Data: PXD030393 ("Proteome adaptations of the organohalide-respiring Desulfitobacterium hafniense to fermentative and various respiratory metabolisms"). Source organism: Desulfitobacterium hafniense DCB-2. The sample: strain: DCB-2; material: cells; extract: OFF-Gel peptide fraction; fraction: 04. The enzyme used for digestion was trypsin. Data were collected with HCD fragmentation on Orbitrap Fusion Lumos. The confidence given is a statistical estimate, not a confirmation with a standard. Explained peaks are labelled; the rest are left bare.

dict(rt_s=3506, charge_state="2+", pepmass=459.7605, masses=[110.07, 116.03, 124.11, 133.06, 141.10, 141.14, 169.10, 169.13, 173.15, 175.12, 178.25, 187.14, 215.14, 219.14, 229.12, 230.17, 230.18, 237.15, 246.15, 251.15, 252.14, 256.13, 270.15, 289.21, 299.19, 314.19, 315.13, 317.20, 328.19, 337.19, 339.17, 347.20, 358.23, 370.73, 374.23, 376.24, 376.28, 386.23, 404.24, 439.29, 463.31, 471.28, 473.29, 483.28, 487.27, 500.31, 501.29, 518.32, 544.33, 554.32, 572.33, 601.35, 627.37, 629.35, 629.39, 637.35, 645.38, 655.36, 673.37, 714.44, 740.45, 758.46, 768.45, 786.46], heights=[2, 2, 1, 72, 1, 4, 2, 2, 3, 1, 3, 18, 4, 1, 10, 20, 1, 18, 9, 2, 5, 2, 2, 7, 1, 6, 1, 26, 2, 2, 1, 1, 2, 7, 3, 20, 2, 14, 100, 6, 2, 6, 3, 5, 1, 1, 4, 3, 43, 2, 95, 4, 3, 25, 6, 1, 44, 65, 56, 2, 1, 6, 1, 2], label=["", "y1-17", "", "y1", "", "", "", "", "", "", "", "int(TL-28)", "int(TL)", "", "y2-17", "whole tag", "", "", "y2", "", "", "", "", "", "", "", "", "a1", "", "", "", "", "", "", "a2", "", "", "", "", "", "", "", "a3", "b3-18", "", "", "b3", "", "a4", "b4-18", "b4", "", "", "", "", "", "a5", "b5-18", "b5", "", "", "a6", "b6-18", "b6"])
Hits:
* (tmt)-DGVATLN | 0.85
Modified residues: a TMT 6/10/11-plex tag on the N-terminus | Elemental formula: C36[13C]4H68N9[15N]O14 | Cleavages seen: 4 of 6 | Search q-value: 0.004 | Protein match: Spore germination protein-like protein (Dhaf_4218, B8FTY3) | Residues: 122-128 | Precursor neutral mass: 917.506 Da